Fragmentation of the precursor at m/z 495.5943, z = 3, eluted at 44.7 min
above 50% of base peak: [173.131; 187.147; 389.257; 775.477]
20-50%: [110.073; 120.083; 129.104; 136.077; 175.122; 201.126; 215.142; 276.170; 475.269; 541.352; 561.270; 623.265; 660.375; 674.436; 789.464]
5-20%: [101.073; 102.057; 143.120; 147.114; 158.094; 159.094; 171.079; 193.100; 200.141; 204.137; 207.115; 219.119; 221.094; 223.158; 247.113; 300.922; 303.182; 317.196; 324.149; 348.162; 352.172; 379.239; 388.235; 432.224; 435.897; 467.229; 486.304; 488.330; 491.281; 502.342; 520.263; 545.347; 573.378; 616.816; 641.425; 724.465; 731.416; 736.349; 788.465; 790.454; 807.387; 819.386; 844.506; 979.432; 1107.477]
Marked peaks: 175.122 (y1+); 276.170 (y2+); 389.257 (y3+); 488.330 (y4+); 545.347 (y5+); 660.375 (y6+); 731.416 (y7+); 844.506 (y8+); 491.281 (y9++); 158.094 (y1-NH3+); 623.265 (b5-H2O+); 736.349 (b6-H2O+); 807.387 (b7-H2O+); 979.432 (b9-H2O+); 102.057 (a1+); 110.073 (imm H); 159.094 (imm W)
Sequence: ESTWHIAN(deam)GVITR
Est. probability: 0.99
Modified residues: deamidation on N8 | Elemental formula: C65H101N19O21 | Theoretical neutral mass: 1483.7419 Da | Bond coverage: 9 of 12 | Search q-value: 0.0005 | Species: Leuconostoc gelidum | Residues whose order the peaks leave open: E1-W4

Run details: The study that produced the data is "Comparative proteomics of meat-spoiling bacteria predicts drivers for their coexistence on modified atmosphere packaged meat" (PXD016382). Experimental condition: material: bacterial cells; medium: meat simulation medium; time: exponential growth phase. The protein sample was treated with trypsin for digestion. The instrument was Q Exactive HF-X, and the fragmentation method was HCD.